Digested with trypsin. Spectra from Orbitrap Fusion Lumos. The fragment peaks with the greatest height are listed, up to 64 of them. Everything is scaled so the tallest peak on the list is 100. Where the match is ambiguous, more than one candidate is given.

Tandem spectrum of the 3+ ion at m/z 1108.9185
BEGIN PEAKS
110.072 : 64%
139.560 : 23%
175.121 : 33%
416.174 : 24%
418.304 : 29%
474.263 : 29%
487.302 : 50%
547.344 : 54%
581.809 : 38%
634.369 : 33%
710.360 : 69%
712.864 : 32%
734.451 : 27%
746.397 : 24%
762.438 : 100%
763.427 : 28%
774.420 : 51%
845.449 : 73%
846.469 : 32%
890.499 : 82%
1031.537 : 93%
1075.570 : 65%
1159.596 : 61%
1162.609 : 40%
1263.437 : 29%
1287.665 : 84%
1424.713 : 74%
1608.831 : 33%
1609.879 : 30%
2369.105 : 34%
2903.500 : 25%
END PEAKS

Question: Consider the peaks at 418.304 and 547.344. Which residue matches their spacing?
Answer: Measured gap 129.040 versus residue mass 129.043: a match to glutamate (E).

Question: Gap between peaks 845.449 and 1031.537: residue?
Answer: Gap of 186.088 observed, consistent with residue mass 186.079 for tryptophan (W).

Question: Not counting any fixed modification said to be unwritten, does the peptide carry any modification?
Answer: Yes, record a TMTpro tag on the N-terminus.

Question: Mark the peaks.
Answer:
110.072,immonium H
175.121,y1
418.304,b1
487.302,y4
547.344,b2
634.369,b3
712.864,y12++
762.438,b4
774.420,y7
845.449,y8
890.499,b5
1031.537,y9
1075.570,b7
1159.596,y10
1162.609,b8
1287.665,y11
1424.713,y12
1608.831,y14

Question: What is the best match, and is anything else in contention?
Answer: {"(+304.21)-LESQQGQSQEALLALHQQWAGTEAQLR": "very strong"}